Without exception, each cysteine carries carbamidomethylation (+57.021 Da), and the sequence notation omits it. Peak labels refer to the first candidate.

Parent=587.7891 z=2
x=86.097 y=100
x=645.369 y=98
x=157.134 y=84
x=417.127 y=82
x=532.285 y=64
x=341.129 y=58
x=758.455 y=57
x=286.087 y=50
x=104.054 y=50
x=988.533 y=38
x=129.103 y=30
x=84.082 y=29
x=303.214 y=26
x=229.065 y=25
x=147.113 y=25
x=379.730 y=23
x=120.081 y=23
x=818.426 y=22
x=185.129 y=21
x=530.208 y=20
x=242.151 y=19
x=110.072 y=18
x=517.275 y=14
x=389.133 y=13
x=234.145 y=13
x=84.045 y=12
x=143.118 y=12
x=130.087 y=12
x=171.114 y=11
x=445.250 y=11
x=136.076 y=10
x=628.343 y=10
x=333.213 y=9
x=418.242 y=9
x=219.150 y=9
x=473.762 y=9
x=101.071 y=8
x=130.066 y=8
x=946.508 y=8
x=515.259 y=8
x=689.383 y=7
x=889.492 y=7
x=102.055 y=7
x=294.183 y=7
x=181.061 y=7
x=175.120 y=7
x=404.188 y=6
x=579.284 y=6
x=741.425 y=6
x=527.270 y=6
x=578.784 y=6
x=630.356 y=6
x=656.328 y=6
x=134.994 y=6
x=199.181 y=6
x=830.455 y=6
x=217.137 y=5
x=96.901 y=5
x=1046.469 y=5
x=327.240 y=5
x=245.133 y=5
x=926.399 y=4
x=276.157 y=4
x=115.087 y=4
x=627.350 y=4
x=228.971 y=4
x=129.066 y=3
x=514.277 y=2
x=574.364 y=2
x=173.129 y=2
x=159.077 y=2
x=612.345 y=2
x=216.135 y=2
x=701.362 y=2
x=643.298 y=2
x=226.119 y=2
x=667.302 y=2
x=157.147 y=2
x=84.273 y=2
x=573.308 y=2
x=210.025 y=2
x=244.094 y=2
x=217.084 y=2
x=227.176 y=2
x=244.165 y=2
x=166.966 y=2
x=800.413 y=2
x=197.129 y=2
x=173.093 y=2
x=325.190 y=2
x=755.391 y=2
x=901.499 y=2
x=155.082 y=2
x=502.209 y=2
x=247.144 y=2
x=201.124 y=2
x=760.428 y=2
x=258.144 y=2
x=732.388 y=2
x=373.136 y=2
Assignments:
| m/z | ion |
|---|---|
| 84.082 | imm(K-NH3) |
| 86.097 | imm(L/I) |
| 104.054 | imm(M) |
| 129.103 | y1-H2O |
| 130.087 | y1-NH3 |
| 147.113 | y1 |
| 199.181 | internal LL-CO |
| 217.137 | internal ML-CO |
| 227.176 | internal LL |
| 229.065 | b2 |
| 245.133 | internal ML |
| 286.087 | b3 |
| 303.214 | y2 |
| 379.730 | y6 2+ |
| 389.133 | a4 |
| 417.127 | b4 |
| 418.242 | y3 |
| 445.250 | y7 2+ |
| 473.762 | y8 2+ |
| 514.277 | y4-H2O |
| 515.259 | y4-NH3 |
| 530.208 | b5 |
| 532.285 | y4 |
| 578.784 | precursor-H2O 2+ |
| 579.284 | precursor-H2O 2+ isotope |
| 628.343 | y5-NH3 |
| 643.298 | b6 |
| 645.369 | y5 |
| 741.425 | y6-NH3 |
| 758.455 | y6 |
| 889.492 | y7 |
| 946.508 | y8 |
Peptide: MN[Ammonia-loss]GMLLNDRK (likely)

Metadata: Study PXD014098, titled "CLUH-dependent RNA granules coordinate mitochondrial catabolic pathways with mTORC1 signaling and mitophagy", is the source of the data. Material from Mus musculus was analysed. Conditions of this sample: material: primary hepatocytes; genotype: liver-specific Cluh knockout. enzyme=trypsin. Fragmentation was carried out by HCD, with Q Exactive as the instrument.